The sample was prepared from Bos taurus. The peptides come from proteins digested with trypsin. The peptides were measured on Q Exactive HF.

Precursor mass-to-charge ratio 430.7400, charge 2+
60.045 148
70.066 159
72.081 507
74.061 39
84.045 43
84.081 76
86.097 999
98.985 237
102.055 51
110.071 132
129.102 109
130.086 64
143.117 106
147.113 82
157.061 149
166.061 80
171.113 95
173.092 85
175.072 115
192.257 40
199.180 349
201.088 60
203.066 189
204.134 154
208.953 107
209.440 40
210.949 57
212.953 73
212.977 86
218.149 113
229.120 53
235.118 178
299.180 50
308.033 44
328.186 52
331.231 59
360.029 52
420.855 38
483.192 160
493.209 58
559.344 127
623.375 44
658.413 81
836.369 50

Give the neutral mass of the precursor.
It comes to 859.465 Da, via (m/z − 1.00728) × 2.

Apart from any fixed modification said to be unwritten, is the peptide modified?
None.

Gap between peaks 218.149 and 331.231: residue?
The distance between the peaks is 113.082, which fits the residue mass of leucine or isoleucine (L/I), 113.084.

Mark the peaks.
60.045 a1; 72.081 imm V; 84.045 imm E-H2O; 84.081 imm K-NH3; 86.097 imm L/I; 102.055 imm E; 129.102 y1-H2O; 130.086 y1-NH3; 147.113 y1; 175.072 a2; 203.066 b2; 218.149 y2; 229.120 internal VE; 328.186 internal VEV; 331.231 y3; 559.344 y5; 658.413 y6

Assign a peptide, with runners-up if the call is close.
SDVEVIAK
Est. probability: 99%

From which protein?
Cytochrome b-245 chaperone 1 (CYBC1, Q3SZM3), residues 148 to 155.